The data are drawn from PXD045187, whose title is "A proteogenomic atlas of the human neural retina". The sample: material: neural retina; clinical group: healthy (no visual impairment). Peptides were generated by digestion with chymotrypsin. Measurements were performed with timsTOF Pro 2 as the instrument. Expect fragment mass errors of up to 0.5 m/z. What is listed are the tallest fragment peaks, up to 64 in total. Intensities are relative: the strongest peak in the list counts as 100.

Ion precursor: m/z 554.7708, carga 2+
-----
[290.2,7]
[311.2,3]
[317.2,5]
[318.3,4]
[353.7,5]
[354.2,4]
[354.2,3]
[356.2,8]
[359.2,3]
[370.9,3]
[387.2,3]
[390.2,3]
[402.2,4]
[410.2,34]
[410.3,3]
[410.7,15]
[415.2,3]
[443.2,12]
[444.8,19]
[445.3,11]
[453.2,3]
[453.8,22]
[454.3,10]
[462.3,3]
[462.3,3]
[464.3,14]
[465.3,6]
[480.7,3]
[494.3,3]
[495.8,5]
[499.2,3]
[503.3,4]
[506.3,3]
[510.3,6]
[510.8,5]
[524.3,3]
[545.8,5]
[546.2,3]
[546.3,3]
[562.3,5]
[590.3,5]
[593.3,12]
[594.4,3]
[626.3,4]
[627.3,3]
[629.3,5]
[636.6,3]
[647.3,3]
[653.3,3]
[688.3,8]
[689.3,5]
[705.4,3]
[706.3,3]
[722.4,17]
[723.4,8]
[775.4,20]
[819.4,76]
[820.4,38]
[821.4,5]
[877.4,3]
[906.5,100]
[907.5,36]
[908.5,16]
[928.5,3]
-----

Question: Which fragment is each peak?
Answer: b3+ (290.2) | y3+ (317.2) | a4+ (359.2) | b4+ (387.2) | y7++ (410.2) | y8-H2O++ (444.8) | y8++ (453.8) | y4+ (464.3) | y4+ 13C (465.3) | y5+ (593.3) | y5+ 13C (594.4) | y6-NH3+ (705.4) | y6+ (722.4) | y6+ 13C (723.4) | y7+ (819.4) | y7+ 13C (820.4) | y8+ (906.5) | y8+ 13C (907.5)

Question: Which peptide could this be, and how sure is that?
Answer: AMSPEEFGKL [near certain, 99%]